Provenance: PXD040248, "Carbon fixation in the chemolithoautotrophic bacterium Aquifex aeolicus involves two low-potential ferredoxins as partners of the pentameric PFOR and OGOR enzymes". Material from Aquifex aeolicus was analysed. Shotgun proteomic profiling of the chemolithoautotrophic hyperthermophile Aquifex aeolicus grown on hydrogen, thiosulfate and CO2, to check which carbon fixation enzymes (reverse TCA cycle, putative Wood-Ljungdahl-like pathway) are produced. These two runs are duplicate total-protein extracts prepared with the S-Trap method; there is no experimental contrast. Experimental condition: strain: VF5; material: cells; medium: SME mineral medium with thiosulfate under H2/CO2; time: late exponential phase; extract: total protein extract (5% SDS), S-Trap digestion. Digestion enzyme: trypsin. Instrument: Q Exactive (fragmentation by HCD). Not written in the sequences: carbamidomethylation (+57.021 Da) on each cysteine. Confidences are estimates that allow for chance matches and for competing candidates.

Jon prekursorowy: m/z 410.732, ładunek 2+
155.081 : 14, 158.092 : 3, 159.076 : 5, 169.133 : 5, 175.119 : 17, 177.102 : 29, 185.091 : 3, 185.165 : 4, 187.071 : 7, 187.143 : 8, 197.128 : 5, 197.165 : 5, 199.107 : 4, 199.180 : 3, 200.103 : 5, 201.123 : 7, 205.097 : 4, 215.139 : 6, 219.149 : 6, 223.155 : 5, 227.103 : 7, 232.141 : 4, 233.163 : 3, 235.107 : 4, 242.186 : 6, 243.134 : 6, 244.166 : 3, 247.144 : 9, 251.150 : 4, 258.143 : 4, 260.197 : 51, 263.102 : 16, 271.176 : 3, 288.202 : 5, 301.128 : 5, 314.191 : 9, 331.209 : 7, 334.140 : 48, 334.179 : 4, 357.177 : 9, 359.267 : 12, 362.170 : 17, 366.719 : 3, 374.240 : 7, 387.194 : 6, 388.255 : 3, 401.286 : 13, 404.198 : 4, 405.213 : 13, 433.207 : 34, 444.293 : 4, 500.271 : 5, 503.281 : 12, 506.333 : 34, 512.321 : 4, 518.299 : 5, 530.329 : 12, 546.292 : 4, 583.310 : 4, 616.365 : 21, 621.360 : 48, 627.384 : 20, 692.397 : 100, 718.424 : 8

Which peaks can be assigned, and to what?
y2: 260.197
y3: 359.267
y4: 506.333
y5: 621.360
y6: 692.397
b3: 200.103
y2-H2O: 242.186
ADF internal: 334.140
DFV internal: 362.170
ADFV internal: 433.207

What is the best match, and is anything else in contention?
#1 GAADFVLK (prob. 98%)
Another precursor seems to contribute: KEELTPEILR/3 at m/z 409.90, with y1 175.119, b2 258.143, y2 288.202, y3 401.286, b4 500.271, y4 530.329, y5 627.384